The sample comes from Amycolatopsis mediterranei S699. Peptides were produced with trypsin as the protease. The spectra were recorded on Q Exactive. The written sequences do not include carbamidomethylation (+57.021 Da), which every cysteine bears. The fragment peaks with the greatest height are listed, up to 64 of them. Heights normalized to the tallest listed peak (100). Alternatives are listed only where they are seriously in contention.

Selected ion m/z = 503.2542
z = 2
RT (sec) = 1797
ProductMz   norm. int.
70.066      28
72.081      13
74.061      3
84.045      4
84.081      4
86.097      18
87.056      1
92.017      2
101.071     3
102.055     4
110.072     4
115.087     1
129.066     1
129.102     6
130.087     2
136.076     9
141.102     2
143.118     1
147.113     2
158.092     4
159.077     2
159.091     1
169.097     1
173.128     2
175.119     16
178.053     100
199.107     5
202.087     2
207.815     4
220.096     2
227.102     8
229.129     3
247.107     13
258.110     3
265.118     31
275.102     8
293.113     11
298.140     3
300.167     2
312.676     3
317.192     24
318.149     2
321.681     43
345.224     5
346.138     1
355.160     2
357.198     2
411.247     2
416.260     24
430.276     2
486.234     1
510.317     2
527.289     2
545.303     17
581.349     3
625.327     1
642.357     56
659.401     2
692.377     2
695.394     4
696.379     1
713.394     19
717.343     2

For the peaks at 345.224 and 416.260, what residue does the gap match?
The interval measures 71.036 and matches alanine (A), residue mass 71.037.

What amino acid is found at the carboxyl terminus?
R, that is, arginine.

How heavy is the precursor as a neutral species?
1004.494 Da, calculated as (m/z − 1.00728) × 2.

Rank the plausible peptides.
1. EYAPEAGIR	near certain, 99%

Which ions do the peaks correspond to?
70.066 [immonium P], 84.045 [immonium E-H2O], 86.097 [immonium L/I], 101.071 [int. AG-CO], 102.055 [a1], 129.066 [int. AG], 136.076 [immonium Y], 141.102 [int. AP-CO], 158.092 [y1-NH3], 169.097 [int. AP], 175.119 [y1], 199.107 [int. PE-CO], 227.102 [int. PE], 258.110 [int. EAG], 265.118 [a2], 275.102 [b2-H2O], 293.113 [b2], 298.140 [int. APE], 312.676 [y6-H2O²⁺], 321.681 [y6²⁺], 345.224 [y3], 346.138 [b3-H2O], 355.160 [int. PEAG], 357.198 [y7²⁺], 416.260 [y4], 527.289 [y5-H2O], 545.303 [y5], 625.327 [y6-NH3], 642.357 [y6], 713.394 [y7]
Probably mixed in: NKDGSLTVNAVHVR [z=3] - 411.247 [y3], 510.317 [y4], 581.349 [y5], 695.394 [y6]